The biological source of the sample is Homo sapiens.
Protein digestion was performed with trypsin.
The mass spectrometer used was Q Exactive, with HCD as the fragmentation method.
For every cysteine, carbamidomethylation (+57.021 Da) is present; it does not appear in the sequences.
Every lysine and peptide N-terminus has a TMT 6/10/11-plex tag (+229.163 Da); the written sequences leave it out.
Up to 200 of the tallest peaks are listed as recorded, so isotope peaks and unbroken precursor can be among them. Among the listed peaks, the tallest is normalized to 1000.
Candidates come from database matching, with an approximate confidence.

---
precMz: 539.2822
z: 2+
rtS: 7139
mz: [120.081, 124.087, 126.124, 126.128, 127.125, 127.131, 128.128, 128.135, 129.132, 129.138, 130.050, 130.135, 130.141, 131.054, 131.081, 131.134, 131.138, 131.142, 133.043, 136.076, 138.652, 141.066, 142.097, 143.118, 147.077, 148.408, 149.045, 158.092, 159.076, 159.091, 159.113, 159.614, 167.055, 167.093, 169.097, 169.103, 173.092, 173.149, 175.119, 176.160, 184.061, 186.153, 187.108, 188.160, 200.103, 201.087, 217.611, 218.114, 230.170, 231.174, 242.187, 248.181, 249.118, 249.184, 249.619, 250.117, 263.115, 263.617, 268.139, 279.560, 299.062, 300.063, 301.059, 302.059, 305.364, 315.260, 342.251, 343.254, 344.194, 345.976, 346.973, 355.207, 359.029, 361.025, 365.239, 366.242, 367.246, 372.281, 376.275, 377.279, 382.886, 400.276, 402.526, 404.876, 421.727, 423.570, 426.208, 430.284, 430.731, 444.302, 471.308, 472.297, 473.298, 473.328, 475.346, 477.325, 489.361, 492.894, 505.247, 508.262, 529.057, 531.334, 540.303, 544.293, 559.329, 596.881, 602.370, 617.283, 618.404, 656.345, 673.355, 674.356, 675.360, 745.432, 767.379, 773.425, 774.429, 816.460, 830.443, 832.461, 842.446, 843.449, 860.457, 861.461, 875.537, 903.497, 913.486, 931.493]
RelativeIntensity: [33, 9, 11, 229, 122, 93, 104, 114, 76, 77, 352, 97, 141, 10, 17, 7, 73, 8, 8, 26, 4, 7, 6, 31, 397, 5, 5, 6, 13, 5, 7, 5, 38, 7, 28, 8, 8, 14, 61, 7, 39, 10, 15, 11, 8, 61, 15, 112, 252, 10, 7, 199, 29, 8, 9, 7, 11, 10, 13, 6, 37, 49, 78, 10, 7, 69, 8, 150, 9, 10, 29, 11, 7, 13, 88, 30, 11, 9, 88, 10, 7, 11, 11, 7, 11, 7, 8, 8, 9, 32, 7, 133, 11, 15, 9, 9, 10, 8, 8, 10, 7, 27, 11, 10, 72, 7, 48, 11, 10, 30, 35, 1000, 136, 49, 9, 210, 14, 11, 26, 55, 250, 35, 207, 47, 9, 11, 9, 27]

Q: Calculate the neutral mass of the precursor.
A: Take the m/z, subtract 1.00728, multiply what remains by 2, and you get 1076.550 Da.

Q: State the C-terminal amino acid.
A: Q (glutamine).

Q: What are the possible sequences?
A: LESDVSAQ, 0.99

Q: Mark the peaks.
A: 126.124 tag reporter, 126.128 tag reporter, 127.125 tag reporter, 127.131 tag reporter, 128.128 tag reporter, 128.135 tag reporter, 129.132 tag reporter, 129.138 tag reporter, 130.135 tag reporter, 130.141 tag reporter, 131.081 internal-SA-CO, 131.134 tag reporter, 131.138 tag reporter, 131.142 tag reporter, 141.066 internal-SA-H2O, 147.077 y1+, 159.076 internal-SA, 159.113 internal-VS-CO, 169.097 internal-VS-H2O, 187.108 internal-VS, 200.103 y2-H2O+, 201.087 y2-NH3+, 218.114 y2+, 230.170 cleaved tag, 231.174 cleaved tag M+1, 315.260 a1+, 343.254 b1+, 444.302 a2+, 472.297 b2+, 473.298 b2+ M+1, 531.334 a3+, 559.329 b3+, 656.345 b4-H2O+, 674.356 b4+, 675.360 b4+ M+1, 745.432 a5+, 773.425 b5+, 774.429 b5+ M+1, 832.461 a6+, 842.446 b6-H2O+, 843.449 b6-H2O+ M+1, 860.457 b6+, 861.461 b6+ M+1, 903.497 a7+, 913.486 b7-H2O+, 931.493 b7+